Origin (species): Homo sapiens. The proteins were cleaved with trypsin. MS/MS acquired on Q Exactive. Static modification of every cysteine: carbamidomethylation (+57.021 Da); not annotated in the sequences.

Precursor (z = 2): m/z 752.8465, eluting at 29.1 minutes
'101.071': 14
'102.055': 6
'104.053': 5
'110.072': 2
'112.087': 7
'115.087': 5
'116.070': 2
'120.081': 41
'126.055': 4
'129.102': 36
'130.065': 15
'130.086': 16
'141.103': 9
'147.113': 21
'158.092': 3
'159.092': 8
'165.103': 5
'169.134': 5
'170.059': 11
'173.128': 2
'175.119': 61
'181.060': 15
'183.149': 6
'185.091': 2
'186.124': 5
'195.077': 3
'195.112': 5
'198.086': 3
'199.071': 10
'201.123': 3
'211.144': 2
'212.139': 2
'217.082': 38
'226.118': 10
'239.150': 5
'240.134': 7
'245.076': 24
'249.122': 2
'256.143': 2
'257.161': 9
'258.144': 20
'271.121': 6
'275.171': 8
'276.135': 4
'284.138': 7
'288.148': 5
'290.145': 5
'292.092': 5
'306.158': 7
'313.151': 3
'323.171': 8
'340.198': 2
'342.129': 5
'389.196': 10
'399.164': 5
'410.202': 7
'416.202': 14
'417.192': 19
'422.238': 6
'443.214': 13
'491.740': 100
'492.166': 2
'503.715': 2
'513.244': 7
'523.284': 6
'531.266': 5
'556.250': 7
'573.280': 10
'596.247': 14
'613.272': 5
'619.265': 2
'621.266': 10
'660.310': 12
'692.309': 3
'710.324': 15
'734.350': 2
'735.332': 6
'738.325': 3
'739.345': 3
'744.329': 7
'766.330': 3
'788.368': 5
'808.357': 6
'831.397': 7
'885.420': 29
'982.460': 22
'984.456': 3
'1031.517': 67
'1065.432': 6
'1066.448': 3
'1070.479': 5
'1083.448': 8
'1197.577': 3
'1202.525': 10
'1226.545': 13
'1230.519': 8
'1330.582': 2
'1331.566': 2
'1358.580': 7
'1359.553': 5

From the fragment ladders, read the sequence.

The precursor, m/z 752.8465 with charge state 2+, has neutral mass 1503.678 Da.

Here is the y series, read from the C-terminus and starting from water plus a proton (19.018):
y1 147.113: +128.095 = K
y2 275.171: +128.058 = Q
y3 422.238: +147.067 = F
y4 523.284: +101.046 = T
What is left from the last y ion to MH+: 981.40 = residues not identified by this step

b ladder from the N-terminus, baseline proton = 1.007:
b2 288.148: +287.141 = tentatively M + R, or T + W, order unknown
b3 417.192: +129.044 = E
b(n) 619.265: +202.073 = tentatively A + M, or D + S, order unknown
b(n) 766.330: +147.065 = F
b(n) 1083.448: +317.118 = tentatively M + W, order unknown
b(n) 1230.519: +147.071 = F
b(n) 1358.580: +128.061 = Q
What is left from the last b ion to MH+ less water: 128.10 = K

From b 766.330, y 523.284 and the neutral mass: 216.08 = tentatively D + T, or E + S, order unknown

Partial sequence: {287.141}E{202.073}F{216.08}TFQK.

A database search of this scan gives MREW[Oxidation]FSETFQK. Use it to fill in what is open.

The gap of 287.141 is MR, calculated 287.142.
The gap of 202.073 is W[Oxidation], calculated 202.074.
The gap of 216.08 is SE, calculated 216.075.
The peptide's calculated mass is 1503.682 Da.

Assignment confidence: 0.90
Assignments:
imm(F): 120.081
y1-H2O: 129.102
y1: 147.113
y2-NH3: 258.144
b3: 417.192
y1-NH3: 130.086
imm(Q): 101.071
a3: 389.196
a9: 1202.525
y2-H2O: 257.161
b8: 1083.448
imm(W): 159.092
b9: 1230.519
y2: 275.171
precursor-NH3++: 744.329
b10: 1358.580
imm(R-NH3): 112.087
b8-H2O: 1065.432
b2-NH3: 271.121
imm(E): 102.055
y4: 523.284
y3: 422.238
b2: 288.148
y8-H2O: 1070.479
imm(M): 104.053
b5: 766.330
a10: 1330.582
b4: 619.265